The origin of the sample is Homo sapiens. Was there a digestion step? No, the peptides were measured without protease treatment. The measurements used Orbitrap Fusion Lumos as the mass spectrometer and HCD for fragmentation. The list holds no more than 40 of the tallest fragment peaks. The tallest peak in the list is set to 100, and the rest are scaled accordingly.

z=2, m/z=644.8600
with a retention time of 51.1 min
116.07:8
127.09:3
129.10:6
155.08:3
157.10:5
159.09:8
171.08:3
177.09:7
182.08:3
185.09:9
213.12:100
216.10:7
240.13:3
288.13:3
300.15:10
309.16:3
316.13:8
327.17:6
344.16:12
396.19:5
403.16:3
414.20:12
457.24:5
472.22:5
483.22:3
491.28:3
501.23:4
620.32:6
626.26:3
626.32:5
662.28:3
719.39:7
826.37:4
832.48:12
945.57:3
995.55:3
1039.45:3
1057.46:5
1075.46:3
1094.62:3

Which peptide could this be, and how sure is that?
TNQILVEKSVTG, near certain, 99%

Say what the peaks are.
177.09 = y2, 216.10 = b2, 344.16 = b3, 457.24 = b4, 491.28 = y5, 620.32 = y6, 719.39 = y7, 832.48 = y8, 945.57 = y9, 995.55 = b9-H2O, 1094.62 = b10-H2O

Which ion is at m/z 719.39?
The ion y7 accounts for m/z 719.39: the last 7 residues (VEKSVTG), charge 1+.

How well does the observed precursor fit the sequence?
With a calculated m/z of 644.8590, the error comes to +1.6 ppm.

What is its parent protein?
Carbamoyl-phosphate synthase [ammonia], mitochondrial (CPS1, P31327), residues 617 to 628.

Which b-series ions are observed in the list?
b2, b3 and b4.